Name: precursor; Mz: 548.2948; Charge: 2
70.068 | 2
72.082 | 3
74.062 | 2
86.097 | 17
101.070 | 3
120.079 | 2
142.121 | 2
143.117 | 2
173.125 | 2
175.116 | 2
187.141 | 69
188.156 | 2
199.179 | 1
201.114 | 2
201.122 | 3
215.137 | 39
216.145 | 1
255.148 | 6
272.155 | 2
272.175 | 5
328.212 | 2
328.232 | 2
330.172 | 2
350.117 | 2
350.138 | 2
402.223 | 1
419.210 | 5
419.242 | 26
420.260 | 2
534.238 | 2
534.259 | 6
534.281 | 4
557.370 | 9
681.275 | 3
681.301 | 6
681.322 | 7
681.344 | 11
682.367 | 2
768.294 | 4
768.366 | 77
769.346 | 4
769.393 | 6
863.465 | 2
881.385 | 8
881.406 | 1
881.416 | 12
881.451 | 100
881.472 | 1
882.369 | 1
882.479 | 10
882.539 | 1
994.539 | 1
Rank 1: TIISFDFPR
Conf.: confident
Runners-up: n/a
Modifications: none
Chemical formula: C52H78N12O14
Mass error: -0.9 ppm
Share of listed intensity explained: 77%
Bond coverage: 8 of 8
Protein match: Universal stress protein (Lreu_1769, A5VMD4)
Measured neutral mass: 1094.575 Da
Fragment ions:
70.068 | 2 (n/a)
72.082 | 3 (n/a)
74.062 | 2 (a1+)
86.097 | 17 (imm(L/I))
101.070 | 3 (n/a)
120.079 | 2 (imm(F))
142.121 | 2 (n/a)
143.117 | 2 (n/a)
173.125 | 2 (int(IS-CO))
175.116 | 2 (y1+)
187.141 | 69 (a2+)
188.156 | 2 (n/a)
199.179 | 1 (n/a)
201.114 | 2 (n/a)
201.122 | 3 (int(IS))
215.137 | 39 (b2+)
216.145 | 1 (b2+ iso1)
255.148 | 6 (y2-NH3+)
272.155 | 2 (n/a)
272.175 | 5 (y2+)
328.212 | 2 (n/a)
328.232 | 2 (b3+)
330.172 | 2 (n/a)
350.117 | 2 (n/a)
350.138 | 2 (int(SFD))
402.223 | 1 (y3-NH3+)
419.210 | 5 (n/a)
419.242 | 26 (y3+)
420.260 | 2 (n/a)
534.238 | 2 (n/a)
534.259 | 6 (y4+)
534.281 | 4 (n/a)
557.370 | 9 (n/a)
681.275 | 3 (n/a)
681.301 | 6 (n/a)
681.322 | 7 (n/a)
681.344 | 11 (y5+)
682.367 | 2 (n/a)
768.294 | 4 (n/a)
768.366 | 77 (y6+)
769.346 | 4 (n/a)
769.393 | 6 (n/a)
863.465 | 2 (y7-H2O+)
881.385 | 8 (n/a)
881.406 | 1 (n/a)
881.416 | 12 (n/a)
881.451 | 100 (y7+)
881.472 | 1 (n/a)
882.369 | 1 (n/a)
882.479 | 10 (n/a)
882.539 | 1 (n/a)
994.539 | 1 (y8+)

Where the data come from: Recorded for this sample: organism: Lactobacillus reuteri; strain: ATCC 23272; material: cell pellet; time: 60 h growth; medium: MRS broth, anaerobic. The proteins were cleaved with trypsin. Acquisition was done on TripleTOF 5600.